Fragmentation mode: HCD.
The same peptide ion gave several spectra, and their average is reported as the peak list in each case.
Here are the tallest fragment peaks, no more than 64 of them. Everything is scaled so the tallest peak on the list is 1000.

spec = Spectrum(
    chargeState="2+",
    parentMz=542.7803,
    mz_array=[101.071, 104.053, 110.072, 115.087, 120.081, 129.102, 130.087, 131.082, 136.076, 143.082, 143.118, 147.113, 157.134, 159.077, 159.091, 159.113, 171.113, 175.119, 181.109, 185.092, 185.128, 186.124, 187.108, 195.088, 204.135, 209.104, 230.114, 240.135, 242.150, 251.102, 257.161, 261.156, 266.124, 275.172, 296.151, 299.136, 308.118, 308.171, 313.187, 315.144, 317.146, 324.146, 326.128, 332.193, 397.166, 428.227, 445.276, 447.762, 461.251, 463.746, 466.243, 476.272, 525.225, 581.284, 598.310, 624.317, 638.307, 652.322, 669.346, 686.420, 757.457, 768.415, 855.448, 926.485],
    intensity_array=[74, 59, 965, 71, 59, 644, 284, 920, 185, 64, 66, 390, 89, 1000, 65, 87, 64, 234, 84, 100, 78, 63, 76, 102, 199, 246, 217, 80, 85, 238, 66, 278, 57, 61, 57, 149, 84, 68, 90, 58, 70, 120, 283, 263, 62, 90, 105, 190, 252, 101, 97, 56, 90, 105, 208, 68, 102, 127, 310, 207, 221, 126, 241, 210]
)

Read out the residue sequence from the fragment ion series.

Precursor record: m/z 542.7803 | charge 2+ | neutral mass 1083.546 Da.

y series, C-terminal residue first, counted from water plus a proton (19.018):
y1 147.113: +128.095 = K
y2 275.172: +128.059 = Q
y3 461.251: +186.079 = W
y4 598.310: +137.059 = H
y5 669.346: +71.036 = A
y6 768.415: +99.069 = V
y7 855.448: +87.033 = S
y8 926.485: +71.037 = A
From the last y ion up to MH+: 158.07 = a mass that would fit A + S, or G + T

b series (read from the N-terminus; start 1.007, a proton):
b2 159.077: +158.070 = a mass that would fit A + S, or G + T
b3 230.114: +71.037 = A
b4 317.146: +87.032 = S
b 624.317: +307.171 = an unassigned stretch
Beyond the last b ion, up to the whole peptide (MH+, less water): 442.23 = an unassigned stretch

Result: (158.070 Da)ASVAHWQK, incomplete where a mass is shown.

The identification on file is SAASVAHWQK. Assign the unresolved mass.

- SA: calculated 158.069, observed 158.070
Whole peptide: calculated 1083.546 Da, measured 1083.546.

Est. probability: 0.99
Matched peaks:
* 147.113 = y(1)
* 275.172 = y(2)
* 461.251 = y(3)
* 598.310 = y(4)
* 669.346 = y(5)
* 768.415 = y(6)
* 855.448 = y(7)
* 428.227 = y(7)++
* 926.485 = y(8)
* 463.746 = y(8)++
* 159.077 = b(2)
* 230.114 = b(3)
* 317.146 = b(4)
* 624.317 = b(7)
* 129.102 = y(1)-H2O
* 130.087 = y(1)-NH3
* 257.161 = y(2)-H2O
* 581.284 = y(4)-NH3
* 652.322 = y(5)-NH3
* 299.136 = b(4)-H2O
* 131.082 = a(2)
* 115.087 = internal AA-CO
* 143.082 = internal AA
* 143.118 = internal VA-CO
* 159.113 = internal SV-CO
* 171.113 = internal VA
* 181.109 = internal AH-CO
* 187.108 = internal SV
* 209.104 = internal AH
* 296.151 = internal HW-CO
* 308.171 = internal VAH
* 315.144 = internal WQ
* 324.146 = internal HW
* 101.071 = immonium Q
* 110.072 = immonium H
* 159.091 = immonium W